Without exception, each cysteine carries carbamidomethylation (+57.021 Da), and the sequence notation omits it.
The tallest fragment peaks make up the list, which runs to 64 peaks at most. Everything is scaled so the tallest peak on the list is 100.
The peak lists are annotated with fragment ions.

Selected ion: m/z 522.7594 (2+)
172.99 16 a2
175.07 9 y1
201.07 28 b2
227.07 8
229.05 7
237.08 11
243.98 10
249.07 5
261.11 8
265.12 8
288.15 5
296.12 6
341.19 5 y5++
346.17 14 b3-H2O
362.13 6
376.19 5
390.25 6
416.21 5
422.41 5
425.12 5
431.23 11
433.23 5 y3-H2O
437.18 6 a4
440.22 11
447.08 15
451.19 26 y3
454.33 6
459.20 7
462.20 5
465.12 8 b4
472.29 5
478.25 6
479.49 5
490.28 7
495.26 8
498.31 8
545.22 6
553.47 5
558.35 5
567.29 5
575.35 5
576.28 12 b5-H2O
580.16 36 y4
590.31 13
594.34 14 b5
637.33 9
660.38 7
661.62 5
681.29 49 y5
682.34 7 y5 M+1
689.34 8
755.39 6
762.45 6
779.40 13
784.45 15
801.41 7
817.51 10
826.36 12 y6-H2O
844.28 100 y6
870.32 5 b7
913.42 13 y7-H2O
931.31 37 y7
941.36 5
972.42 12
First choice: ISYTEFER
Estimated confidence: almost certain
Mods: none; Formula: C47H69N11O16; Calculated mass: 1043.4924 Da; Cleavages seen: 6 of 7; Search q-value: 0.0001; Neutral mass: 1043.504 Da; Residues whose order the peaks leave open: F6-E7

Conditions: The biological source of the sample is Leishmania donovani. Recorded for this sample: strain: HU3; material: promastigote cells; time: mid-logarithmic growth phase; medium: RPMI with 10% fetal bovine serum and hemin. Proteins were proteolysed with trypsin. Spectrometer: LTQ Orbitrap Velos. MS2 resolution: low (0.5 m/z tolerance).